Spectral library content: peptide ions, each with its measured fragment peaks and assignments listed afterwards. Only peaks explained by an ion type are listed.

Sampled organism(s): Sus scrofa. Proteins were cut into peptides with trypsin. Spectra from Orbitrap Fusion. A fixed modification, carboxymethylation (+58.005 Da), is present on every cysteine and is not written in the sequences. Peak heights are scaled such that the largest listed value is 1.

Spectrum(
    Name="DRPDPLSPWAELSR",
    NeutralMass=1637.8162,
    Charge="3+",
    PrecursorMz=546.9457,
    moz=np.array([158.092,159.092,173.129,175.119,183.114,201.124,256.146,272.137,284.140,291.139,369.187,375.236,382.196,429.729,484.218,504.281,575.318,581.272,694.356,753.392,761.399,763.379,781.386,858.451,945.482]),
    int=np.array([0.07,0.09,0.12,0.25,0.08,0.13,0.15,0.10,0.12,0.10,0.07,0.14,0.09,0.48,1.00,0.29,0.89,0.48,0.40,0.18,0.74,0.39,0.46,0.79,0.26]),
    annotation=["y_1-NH3","Imm-W","int LS-CO","y_1","int LS-H2O","int LS","int PW-CO","b_2","int PW","b_5^2+","b_3","y_3","b_7-H2O^2+","y_7^2+","b_4","y_4","y_5","b_5","b_6","a_7","y_6","b_7-H2O","b_7","y_7","y_8"]
)
Confidence: 99%

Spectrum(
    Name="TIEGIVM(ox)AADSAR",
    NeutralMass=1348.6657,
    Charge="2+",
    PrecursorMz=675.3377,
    moz=np.array([175.119,187.145,197.130,215.140,300.158,333.190,344.186,369.172,383.195,399.224,401.206,418.705,448.217,486.293,496.277,514.297,519.258,590.292,673.331,737.331,772.399,836.398,885.480,942.504,949.473,1006.499,1071.546,1117.527,1135.547]),
    int=np.array([0.16,1.00,0.09,0.43,0.10,0.15,0.07,0.05,0.09,0.09,0.14,0.11,0.10,0.05,0.05,0.05,0.09,0.34,0.24,0.46,0.53,0.57,0.08,0.25,0.10,0.33,0.36,0.06,0.39]),
    annotation=["y_1","a_2","b_2-H2O","b_2","int IEG","y_3","b_3","y_7^2+","b_4-H2O","int EGIV","b_4","y_8^2+","y_4","a_5","b_5-H2O","b_5","y_5","y_6","y_7-CH4SO","y_7","y_8-CH4SO","y_8","y_9-CH4SO","y_10-CH4SO","y_9","y_10","y_11-CH4SO","y_11-H2O","y_11"]
)
Confidence: 99%

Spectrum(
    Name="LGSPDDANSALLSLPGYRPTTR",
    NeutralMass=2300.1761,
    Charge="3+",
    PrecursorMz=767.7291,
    moz=np.array([171.113,175.119,258.146,328.117,399.153,630.864,682.024,687.406,711.033,722.918,723.417,823.456,823.962,858.974,916.486,916.994,974.002,974.506,1022.529,1023.032,1094.557]),
    int=np.array([0.14,0.39,0.26,0.20,0.15,0.27,0.82,0.30,0.16,0.36,0.37,0.84,1.00,0.65,0.64,0.81,0.51,0.72,0.60,0.83,0.38]),
    annotation=["b_2","y_1","b_3","int PDD","int PDDA","y_11^2+","y_19^3+","y_12^2+","y_20^3+","y_13^2+","y_13^2+ isotope","y_15^2+","y_15^2+ isotope","y_16^2+","y_17^2+","y_17^2+ isotope","y_18^2+","y_18^2+ isotope","y_19^2+","y_19^2+ isotope","y_21^2+"]
)
Confidence: 99%

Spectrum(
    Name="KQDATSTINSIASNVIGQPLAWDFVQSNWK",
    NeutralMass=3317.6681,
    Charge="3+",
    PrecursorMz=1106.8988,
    moz=np.array([183.149,211.146,282.184,372.190,414.239,468.264,523.760,534.271,571.297,571.801,645.307,662.319,716.358,745.881,746.378,756.894,761.391,765.896,801.406,845.437,908.449,959.489,1023.491,1046.505,1142.580,1159.586,1209.573,1280.615,1393.700,1490.748,1530.765,1675.826]),
    int=np.array([0.08,0.09,0.09,0.16,0.09,0.08,0.14,0.14,0.12,0.15,0.09,0.18,0.09,0.26,0.44,0.13,0.12,0.58,0.11,0.28,0.16,0.18,0.28,0.11,0.12,0.23,0.52,0.33,0.16,1.00,0.12,0.28]),
    annotation=["int PL-CO","int PL","int PLA","b_3","int SNVI","int PLAW","b_10^2+","y_4","b_11-H2O^2+","b_11-H2O^2+ isotope","y_5-NH3","y_5","b_14^2+","y_12^2+","y_12^2+ isotope","b_15-H2O^2+","y_6","b_15^2+","y_13-NH3^2+","b_8","y_7","b_9","y_8","b_10","b_11-NH3","b_11","y_9","y_10","y_11","y_12","b_15","y_14"]
)
Confidence: 99%